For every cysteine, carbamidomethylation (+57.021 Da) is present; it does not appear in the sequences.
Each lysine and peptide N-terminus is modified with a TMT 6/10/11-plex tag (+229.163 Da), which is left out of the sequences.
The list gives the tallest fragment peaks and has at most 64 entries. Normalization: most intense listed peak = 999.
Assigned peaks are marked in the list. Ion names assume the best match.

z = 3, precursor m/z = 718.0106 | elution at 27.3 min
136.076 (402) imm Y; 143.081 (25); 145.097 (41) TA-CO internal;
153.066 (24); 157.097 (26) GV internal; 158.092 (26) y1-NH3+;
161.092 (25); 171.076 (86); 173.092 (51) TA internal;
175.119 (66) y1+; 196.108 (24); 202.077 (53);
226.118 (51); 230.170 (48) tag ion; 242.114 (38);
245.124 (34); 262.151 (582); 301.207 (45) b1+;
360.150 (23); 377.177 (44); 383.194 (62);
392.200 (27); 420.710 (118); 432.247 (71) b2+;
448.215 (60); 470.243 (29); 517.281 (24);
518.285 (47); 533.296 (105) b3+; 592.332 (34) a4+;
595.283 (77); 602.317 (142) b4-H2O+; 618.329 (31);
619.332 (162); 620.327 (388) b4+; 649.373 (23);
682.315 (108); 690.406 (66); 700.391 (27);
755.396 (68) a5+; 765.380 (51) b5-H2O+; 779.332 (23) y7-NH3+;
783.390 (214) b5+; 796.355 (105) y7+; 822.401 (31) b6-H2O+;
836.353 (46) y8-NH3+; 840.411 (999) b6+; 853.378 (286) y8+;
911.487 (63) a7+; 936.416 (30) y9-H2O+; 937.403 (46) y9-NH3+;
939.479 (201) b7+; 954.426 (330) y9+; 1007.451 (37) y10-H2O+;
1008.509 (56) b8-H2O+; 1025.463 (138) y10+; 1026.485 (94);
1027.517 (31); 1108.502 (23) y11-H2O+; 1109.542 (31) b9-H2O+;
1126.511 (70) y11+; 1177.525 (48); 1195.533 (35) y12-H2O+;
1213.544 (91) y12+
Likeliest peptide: AMTSYGVSTATGSSFADNR
Confidence in the match: 99%
Other candidates: n/a
Formula: C87[13C]4H143N24[15N]O33S | Monoisotopic mass: 2151.0105 Da | Precursor mass error: -0.3 ppm | Share of listed intensity explained: 68% | Measured neutral mass: 2151.010 Da

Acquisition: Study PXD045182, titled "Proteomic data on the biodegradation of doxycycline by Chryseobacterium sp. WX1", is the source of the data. Derived from Chryseobacterium sp. P567. Experimental condition: strain: WX1; material: cells; time: 24 h; medium: doxycycline degradation medium. Enzyme used for proteolysis: trypsin. Instrument used: Orbitrap Exploris 480. Fragmentation used: HCD.